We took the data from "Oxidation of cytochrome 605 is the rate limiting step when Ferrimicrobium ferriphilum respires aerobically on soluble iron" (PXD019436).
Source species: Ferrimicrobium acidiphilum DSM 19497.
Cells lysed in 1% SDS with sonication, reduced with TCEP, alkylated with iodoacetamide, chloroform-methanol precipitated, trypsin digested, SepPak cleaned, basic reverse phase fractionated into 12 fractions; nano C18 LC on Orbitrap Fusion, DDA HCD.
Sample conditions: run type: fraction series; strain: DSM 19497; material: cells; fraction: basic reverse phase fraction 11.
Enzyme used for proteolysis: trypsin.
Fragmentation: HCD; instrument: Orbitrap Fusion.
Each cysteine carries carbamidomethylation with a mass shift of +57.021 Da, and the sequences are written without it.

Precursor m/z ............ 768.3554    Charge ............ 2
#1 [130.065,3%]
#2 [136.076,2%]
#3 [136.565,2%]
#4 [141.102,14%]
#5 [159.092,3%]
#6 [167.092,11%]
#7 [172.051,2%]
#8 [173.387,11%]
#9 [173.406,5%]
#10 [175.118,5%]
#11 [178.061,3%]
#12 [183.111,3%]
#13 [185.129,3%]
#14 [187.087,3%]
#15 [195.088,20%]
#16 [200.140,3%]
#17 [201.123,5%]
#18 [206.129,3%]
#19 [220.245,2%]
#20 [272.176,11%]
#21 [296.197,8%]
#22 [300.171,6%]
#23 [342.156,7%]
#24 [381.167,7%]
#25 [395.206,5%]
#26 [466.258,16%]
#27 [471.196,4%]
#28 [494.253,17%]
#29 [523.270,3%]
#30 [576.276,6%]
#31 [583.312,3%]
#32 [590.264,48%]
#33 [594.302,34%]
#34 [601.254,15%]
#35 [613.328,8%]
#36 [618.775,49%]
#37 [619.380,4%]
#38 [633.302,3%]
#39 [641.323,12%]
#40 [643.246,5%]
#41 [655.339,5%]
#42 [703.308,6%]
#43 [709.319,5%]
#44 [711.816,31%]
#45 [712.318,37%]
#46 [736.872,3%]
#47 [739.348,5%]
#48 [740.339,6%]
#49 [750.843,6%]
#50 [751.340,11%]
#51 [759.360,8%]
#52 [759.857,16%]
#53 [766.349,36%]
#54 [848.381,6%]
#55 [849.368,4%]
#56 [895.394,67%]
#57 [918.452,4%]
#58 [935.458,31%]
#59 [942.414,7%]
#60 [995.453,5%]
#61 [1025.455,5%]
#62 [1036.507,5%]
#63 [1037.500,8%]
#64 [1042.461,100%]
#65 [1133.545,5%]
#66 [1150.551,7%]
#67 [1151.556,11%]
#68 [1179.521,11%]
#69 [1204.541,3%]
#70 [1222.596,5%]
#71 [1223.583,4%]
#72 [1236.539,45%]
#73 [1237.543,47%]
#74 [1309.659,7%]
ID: LWGHFEGDAQGYR
ID confidence: 99%
Also possible: nothing close
Modifications: none
Formula: C70H94N20O20
Precursor mass error: +0.6 ppm
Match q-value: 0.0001
Source protein: Acetoin:2,6-dichlorophenolindophenol oxidoreductase subunit alpha (acoA1, A0A0D8FWC0)
Residues: 247-259
Order not shown by the fragments: G7-D8, A9-Q10, G11-Y12
Peak labels:
mz,ion
175.12,y1
395.21,y3
594.30,y5
766.35,y7
895.39,y8
1042.46,y9
1179.52,y10
590.26,y10²⁺
1236.54,y11
618.78,y11²⁺
711.82,y12²⁺
300.17,b2
494.25,b4
641.32,b5
942.41,b8
703.31,y12-NH3²⁺
272.18,a2
466.26,a4
613.33,a5
167.09,int GH-CO
195.09,int GH
342.16,int GHF
381.17,int WGH
136.08,imm Y
159.09,imm W
712.32,y12²⁺ isotope
1237.54,y11 isotope